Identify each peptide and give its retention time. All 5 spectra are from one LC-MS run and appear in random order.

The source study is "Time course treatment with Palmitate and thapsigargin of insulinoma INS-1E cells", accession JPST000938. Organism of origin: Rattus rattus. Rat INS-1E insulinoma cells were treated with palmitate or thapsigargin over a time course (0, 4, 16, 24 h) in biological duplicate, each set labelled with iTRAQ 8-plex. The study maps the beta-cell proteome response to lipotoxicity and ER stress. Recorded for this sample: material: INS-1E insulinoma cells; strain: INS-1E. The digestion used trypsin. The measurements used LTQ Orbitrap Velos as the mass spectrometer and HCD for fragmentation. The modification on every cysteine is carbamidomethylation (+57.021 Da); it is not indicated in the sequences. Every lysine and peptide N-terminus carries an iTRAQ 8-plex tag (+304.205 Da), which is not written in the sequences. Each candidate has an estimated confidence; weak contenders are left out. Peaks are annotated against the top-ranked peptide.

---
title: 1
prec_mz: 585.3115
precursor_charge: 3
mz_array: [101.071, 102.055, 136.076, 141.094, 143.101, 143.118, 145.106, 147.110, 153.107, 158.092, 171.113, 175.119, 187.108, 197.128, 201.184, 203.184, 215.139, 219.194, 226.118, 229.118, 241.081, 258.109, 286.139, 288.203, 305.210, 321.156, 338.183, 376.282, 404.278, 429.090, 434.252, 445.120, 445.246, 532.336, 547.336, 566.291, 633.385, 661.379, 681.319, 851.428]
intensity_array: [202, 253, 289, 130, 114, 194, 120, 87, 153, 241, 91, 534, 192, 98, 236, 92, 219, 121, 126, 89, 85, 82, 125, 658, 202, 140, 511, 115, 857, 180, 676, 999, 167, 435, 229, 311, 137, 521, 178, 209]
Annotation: 101.07: Imm-Q | 102.06: Imm-E | 136.08: Imm-Y | 143.12: int(GL-CO) | 158.09: y1-NH3 | 171.11: int(GL) | 175.12: y1 | 229.12: int(LD) | 258.11: int(QE) | 286.14: int(GLD) | 305.21: whole tag | 321.16: y2-NH3 | 338.18: y2 | 376.28: a1 | 404.28: b1 | 532.34: b2 | 566.29: y4 | 633.39: a3 | 661.38: b3 | 681.32: y5 | 851.43: y7
Hits: {"VQELEGLDVEYR": "very high, 99%"}
Recorded at 53.9 min

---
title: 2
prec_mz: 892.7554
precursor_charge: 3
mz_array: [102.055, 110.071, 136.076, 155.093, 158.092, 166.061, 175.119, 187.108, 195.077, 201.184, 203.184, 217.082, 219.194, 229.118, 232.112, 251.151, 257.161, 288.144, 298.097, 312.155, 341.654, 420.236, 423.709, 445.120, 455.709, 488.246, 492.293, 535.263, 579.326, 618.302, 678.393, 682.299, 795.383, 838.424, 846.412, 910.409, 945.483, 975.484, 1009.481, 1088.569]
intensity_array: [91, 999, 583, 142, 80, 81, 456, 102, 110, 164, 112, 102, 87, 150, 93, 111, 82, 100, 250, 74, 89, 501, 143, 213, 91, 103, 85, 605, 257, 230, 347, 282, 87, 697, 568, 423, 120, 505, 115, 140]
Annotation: 102.06: Imm-E | 110.07: Imm-H | 136.08: Imm-Y | 158.09: y1-NH3 | 175.12: y1 | 187.11: int(VS) | 217.08: int(TD) | 229.12: int(LD) | 251.15: int(IH) | 257.16: y2-NH3 | 298.10: int(HC) | 420.24: b1 | 488.25: y8^2 | 492.29: y4 | 535.26: b2 | 579.33: y5 | 618.30: b3-CH4SO | 678.39: y6 | 682.30: b3 | 795.38: b4 | 838.42: y7 | 846.41: b5-CH4SO | 910.41: b5 | 945.48: b6-CH4SO | 975.48: y8 | 1009.48: b6 | 1088.57: y9
Hits: {"DDM[Oxidation]LDVETDAYIHCVSAFVR": "very high, 99%"}
Recorded at 58.8 min

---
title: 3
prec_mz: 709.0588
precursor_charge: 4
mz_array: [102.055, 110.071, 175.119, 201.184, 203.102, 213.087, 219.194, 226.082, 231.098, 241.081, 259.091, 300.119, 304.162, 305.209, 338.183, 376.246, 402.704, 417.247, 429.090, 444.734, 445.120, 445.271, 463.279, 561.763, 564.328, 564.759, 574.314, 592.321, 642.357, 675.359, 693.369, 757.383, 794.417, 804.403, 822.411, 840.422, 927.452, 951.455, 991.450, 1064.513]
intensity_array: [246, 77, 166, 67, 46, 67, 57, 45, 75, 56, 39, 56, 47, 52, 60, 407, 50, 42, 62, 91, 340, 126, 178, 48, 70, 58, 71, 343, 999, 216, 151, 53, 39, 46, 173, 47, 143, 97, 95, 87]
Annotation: 102.06: Imm-E | 110.07: Imm-H | 175.12: y1 | 203.10: int(ET-CO) | 213.09: int(DP) | 231.10: int(ET) | 241.08: int(EE-H2O) | 259.09: int(EE) | 304.16: y2 | 305.21: whole tag | 376.25: b1 | 417.25: y3 | 445.27: b2-H2O | 463.28: b2 | 564.33: a3 | 564.76: y9^2 | 574.31: b3-H2O | 592.32: b3 | 642.36: y5 | 675.36: b4-H2O | 693.37: b4 | 757.38: y6 | 794.42: a5 | 804.40: b5-H2O | 822.41: b5 | 840.42: y7-CH4SO | 927.45: y8-CH4SO | 951.46: b6 | 991.45: y8 | 1064.51: y9-CH4SO
Hits: {"ASETEENGSDSFM[Oxidation]HSM[Oxidation]DPQLER": "very high, 99%"}
Recorded at 33.4 min

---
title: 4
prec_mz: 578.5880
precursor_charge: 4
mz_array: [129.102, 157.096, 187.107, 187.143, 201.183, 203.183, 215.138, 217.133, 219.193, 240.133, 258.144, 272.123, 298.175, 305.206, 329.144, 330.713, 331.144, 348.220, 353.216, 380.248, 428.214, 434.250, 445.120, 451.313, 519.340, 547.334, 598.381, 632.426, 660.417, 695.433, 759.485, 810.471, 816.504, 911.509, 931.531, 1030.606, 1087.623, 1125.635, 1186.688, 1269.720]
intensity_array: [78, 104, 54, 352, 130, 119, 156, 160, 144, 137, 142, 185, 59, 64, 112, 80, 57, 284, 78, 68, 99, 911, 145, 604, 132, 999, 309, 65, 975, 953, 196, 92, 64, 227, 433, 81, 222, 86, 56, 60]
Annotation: 129.10: int(VG-CO) | 157.10: int(VG) | 187.14: int(TI-CO) | 215.14: int(TI) | 240.13: int(GVT-H2O) | 258.14: int(GVT) | 272.12: int(VGD) | 305.21: whole tag | 329.14: int(GDVG) | 348.22: y3^2 | 434.25: b1 | 451.31: y1 | 519.34: a2 | 547.33: b2 | 598.38: y2 | 632.43: a3 | 660.42: b3 | 695.43: y3 | 759.49: b4 | 816.50: b5 | 911.51: y5 | 931.53: b6 | 1030.61: b7 | 1087.62: b8 | 1125.64: y7 | 1186.69: b9 | 1269.72: b10-H2O
Hits: {"EILVGDVGVTITDPFK": "very high, 99%"}
Recorded at 61.2 min

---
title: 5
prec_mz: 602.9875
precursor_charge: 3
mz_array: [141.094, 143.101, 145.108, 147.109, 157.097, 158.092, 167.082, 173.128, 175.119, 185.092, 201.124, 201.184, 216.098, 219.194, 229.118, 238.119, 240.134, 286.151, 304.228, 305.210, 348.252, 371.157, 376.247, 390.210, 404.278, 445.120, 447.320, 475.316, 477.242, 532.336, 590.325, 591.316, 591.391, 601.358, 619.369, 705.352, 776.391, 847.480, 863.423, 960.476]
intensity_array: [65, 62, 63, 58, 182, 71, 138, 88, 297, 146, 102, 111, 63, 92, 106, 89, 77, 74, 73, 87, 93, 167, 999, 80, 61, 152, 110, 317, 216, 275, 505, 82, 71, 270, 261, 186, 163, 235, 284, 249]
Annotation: 157.10: int(VG) | 158.09: y1-NH3 | 167.08: int(PS-H2O) | 173.13: int(SL-CO) | 175.12: y1 | 185.09: int(PS) | 201.12: int(SL) | 216.10: int(SQ) | 229.12: int(LD) | 286.15: y2-NH3 | 305.21: whole tag | 348.25: a1 | 371.16: int(DPSA) | 376.25: b1 | 390.21: y3 | 447.32: a2 | 475.32: b2 | 477.24: y4 | 532.34: b3 | 590.33: y5 | 601.36: b4-H2O | 619.37: b4 | 705.35: y6 | 776.39: y7 | 847.48: b6 | 863.42: y8 | 960.48: y9
Hits: {"AVGSLDPSADLSSQR": "very high, 99%"}
Recorded at 43.6 min